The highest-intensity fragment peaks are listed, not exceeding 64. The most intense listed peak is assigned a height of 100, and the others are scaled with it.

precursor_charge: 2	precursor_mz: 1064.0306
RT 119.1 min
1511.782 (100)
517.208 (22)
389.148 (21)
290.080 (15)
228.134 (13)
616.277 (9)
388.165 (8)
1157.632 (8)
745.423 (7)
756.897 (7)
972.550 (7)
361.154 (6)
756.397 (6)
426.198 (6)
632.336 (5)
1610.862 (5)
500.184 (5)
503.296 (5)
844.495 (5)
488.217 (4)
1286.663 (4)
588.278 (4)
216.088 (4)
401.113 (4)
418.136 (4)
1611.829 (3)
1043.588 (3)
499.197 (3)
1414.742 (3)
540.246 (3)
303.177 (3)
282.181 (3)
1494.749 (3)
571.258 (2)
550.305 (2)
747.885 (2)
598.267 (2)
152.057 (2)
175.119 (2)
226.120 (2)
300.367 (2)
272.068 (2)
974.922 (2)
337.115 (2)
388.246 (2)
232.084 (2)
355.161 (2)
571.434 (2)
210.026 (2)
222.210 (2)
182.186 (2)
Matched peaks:
mz,ion
175.119,y1
226.120,internal PQ
228.134,b2
290.080,internal C[Carbamidomethyl]E
303.177,y3
355.161,internal PQE
388.165,b3
389.148,internal C[Carbamidomethyl]EV
499.197,b4-H2O
500.184,b4-NH3
503.296,y5
517.208,b4
540.246,internal PQENA
598.267,b5-H2O
616.277,b5
632.336,y6
745.423,y7
747.885,y15-NH3++
756.397,y15++
756.897,y15++ isotope
844.495,y8
972.550,y10
1043.588,y11
1157.632,y12
1286.663,y13
1414.742,y14
1494.749,y15-NH3
1511.782,y15
1610.862,y16
Proposed peptides:
  VQC[Carbamidomethyl]EVPQENAGAVIESLGAR (very strong)
Chemical formula: C88H147N27O32S
Calculated mass: 2126.0426 Da
Precursor mass error: +1.9 ppm
Intensity explained: 81%
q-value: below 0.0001
Measured neutral mass: 2126.047 Da
Order not fixed by the main ion series: V1-Q2, G11-A12, S16-L17, G18-A19

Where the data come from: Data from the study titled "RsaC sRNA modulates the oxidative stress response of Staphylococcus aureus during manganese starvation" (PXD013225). This one is from Staphylococcus aureus. Conditions of this sample: material: cytoplasmic proteins; method: label-free nanoLC-MS/MS. Proteolysis: trypsin.